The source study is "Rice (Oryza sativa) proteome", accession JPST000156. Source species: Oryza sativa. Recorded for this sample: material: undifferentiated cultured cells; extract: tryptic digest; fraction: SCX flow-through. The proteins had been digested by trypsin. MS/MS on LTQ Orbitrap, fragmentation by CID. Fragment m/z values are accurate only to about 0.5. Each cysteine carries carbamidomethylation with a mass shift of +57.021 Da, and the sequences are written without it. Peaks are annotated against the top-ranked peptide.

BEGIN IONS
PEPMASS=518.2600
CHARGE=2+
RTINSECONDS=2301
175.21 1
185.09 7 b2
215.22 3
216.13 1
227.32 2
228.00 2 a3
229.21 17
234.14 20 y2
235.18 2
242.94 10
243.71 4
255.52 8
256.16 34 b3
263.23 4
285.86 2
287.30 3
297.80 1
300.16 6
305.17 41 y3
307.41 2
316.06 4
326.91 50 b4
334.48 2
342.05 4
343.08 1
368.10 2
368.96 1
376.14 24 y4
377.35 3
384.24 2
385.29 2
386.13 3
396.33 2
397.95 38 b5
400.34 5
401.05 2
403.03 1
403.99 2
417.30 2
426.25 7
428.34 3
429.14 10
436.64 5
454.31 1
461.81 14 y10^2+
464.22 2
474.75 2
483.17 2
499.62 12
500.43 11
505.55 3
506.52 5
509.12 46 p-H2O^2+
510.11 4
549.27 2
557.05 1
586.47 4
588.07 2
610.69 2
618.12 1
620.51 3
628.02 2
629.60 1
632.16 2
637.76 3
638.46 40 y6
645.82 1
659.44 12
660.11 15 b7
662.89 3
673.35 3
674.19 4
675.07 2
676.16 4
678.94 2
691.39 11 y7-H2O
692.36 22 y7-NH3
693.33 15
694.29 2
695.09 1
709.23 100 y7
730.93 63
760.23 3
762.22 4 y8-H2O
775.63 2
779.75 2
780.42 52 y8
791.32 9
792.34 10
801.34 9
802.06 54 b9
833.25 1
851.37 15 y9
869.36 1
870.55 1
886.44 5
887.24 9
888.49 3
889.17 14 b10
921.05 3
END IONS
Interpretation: [+42.0106]-AAAAADFAASK
ID confidence: confident
Modifications: acetylation on the N-terminus
Formula: C45H70N12O16
Theoretical neutral mass: 1034.5033 Da
Mass error: +2.1 ppm
Share of listed intensity explained: 62%
Cleavages seen: 9 of 10
Protein: Methionyl-tRNA synthetase-like protein (Os01g0821800, A0A0N7KDZ3)
Organism: Oryza sativa